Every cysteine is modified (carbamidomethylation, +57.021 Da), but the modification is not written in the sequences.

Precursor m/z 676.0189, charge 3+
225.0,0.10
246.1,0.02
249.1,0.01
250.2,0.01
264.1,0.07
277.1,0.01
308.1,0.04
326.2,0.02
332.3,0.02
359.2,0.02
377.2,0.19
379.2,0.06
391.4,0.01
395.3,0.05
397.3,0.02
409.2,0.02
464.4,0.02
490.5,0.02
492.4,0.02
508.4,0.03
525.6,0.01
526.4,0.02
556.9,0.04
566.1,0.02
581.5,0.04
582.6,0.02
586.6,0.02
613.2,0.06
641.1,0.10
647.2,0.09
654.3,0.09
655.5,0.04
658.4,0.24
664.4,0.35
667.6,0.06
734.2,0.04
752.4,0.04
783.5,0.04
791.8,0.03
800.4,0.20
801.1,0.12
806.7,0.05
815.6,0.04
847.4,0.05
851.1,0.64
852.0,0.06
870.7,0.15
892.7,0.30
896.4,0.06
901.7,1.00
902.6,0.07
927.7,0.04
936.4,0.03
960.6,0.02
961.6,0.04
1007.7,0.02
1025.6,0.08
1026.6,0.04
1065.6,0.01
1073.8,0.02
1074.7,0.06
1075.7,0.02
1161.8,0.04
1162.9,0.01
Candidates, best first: {"SHTTPNNLK(+8.01)EIEQEIEK(+8.01)": "99%"}
Mods: a heavy SILAC label on K9 and a heavy SILAC label on K17
Chemical formula: C73[13C]12H140N20[15N]4O32
Calculated monoisotopic mass: 2025.0349 Da
Error: -0.0 ppm
Share of listed intensity explained: 59%
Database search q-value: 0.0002
From protein: ATP-dependent Clp protease ATP-binding subunit ClpC (clpC, Q99W78)
Position in protein: 406-422
Neutral mass: 2025.035 Da
Order taken from the database: P5-N7, Q13-E14, I15-E16
Peaks accounted for:
225.0,0.10 b(2)
246.1,0.02 n/a
249.1,0.01 n/a
250.2,0.01 n/a
264.1,0.07 n/a
277.1,0.01 n/a
308.1,0.04 b(3)-H2O
326.2,0.02 n/a
332.3,0.02 n/a
359.2,0.02 n/a
377.2,0.19 n/a
379.2,0.06 y(3)-H2O
391.4,0.01 n/a
395.3,0.05 n/a
397.3,0.02 n/a
409.2,0.02 n/a
464.4,0.02 n/a
490.5,0.02 n/a
492.4,0.02 n/a
508.4,0.03 n/a
525.6,0.01 n/a
526.4,0.02 n/a
556.9,0.04 n/a
566.1,0.02 n/a
581.5,0.04 y(9)(2+)
582.6,0.02 n/a
586.6,0.02 n/a
613.2,0.06 n/a
641.1,0.10 y(16)-H2O(3+)
647.2,0.09 y(16)(3+)
654.3,0.09 y(5)
655.5,0.04 y(5) M+1
658.4,0.24 n/a
664.4,0.35 n/a
667.6,0.06 n/a
734.2,0.04 b(7)-H2O
752.4,0.04 b(7)
783.5,0.04 y(6)
791.8,0.03 n/a
800.4,0.20 y(13)(2+)
801.1,0.12 n/a
806.7,0.05 n/a
815.6,0.04 b(14)(2+)
847.4,0.05 b(8)-H2O
851.1,0.64 y(14)(2+)
852.0,0.06 n/a
870.7,0.15 n/a
892.7,0.30 y(15)-H2O(2+)
896.4,0.06 y(7)
901.7,1.00 y(15)(2+)
902.6,0.07 n/a
927.7,0.04 n/a
936.4,0.03 b(16)(2+)
960.6,0.02 n/a
961.6,0.04 n/a
1007.7,0.02 n/a
1025.6,0.08 y(8)
1026.6,0.04 y(8) M+1
1065.6,0.01 n/a
1073.8,0.02 n/a
1074.7,0.06 n/a
1075.7,0.02 n/a
1161.8,0.04 n/a
1162.9,0.01 n/a

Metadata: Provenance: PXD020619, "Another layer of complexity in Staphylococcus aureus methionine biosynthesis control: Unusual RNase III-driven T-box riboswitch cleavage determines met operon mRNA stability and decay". The sample was taken from Staphylococcus aureus subsp. aureus str. Newman. Conditions of this sample: strain: Newman; material: cells; medium: chemically defined medium without methionine; treatment: methionine addition after methionine deprivation; dose: 10 mM methionine. Proteolysis was carried out with trypsin. Fragments were measured at unit resolution, so match them within 0.5 m/z.